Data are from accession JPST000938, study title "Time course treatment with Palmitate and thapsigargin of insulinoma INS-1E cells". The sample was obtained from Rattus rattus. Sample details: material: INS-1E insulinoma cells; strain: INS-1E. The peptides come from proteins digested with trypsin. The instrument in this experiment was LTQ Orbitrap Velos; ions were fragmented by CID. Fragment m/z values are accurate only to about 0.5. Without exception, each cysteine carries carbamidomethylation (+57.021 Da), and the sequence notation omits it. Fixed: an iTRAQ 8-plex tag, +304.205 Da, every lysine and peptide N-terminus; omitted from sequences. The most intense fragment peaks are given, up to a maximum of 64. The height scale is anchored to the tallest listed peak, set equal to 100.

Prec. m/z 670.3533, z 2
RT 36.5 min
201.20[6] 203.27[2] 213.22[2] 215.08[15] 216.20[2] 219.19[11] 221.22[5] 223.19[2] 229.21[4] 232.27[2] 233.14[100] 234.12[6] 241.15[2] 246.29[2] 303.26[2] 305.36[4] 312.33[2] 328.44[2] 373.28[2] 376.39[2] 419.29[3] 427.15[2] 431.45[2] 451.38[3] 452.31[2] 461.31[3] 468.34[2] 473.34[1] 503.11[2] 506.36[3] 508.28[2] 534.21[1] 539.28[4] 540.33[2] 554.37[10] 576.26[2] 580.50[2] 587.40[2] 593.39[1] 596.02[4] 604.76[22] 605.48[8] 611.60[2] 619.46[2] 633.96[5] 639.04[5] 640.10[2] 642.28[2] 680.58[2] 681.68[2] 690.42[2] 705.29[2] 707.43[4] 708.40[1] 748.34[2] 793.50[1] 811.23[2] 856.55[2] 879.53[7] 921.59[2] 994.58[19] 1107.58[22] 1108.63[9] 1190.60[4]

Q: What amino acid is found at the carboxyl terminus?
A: Leucine or isoleucine, i.e. L/I.

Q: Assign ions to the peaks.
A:
- 233.14: y2 +TI
- 461.31: y4 +DI
- 921.59: y9
- 419.29: b1 +N
- 506.36: b2 +S
- 707.43: b4 +SN
- 879.53: b6 +TA
- 994.58: b7 +D
- 1107.58: b8 +I
- 215.08: y2-H2O
- 576.26: b3-NH3
- 1190.60: b9-H2O
- 708.40: b4 M+1
- 1108.63: b8 M+1

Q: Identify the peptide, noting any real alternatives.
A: NSSNTADITI
Conf.: 0.99
Next best: none found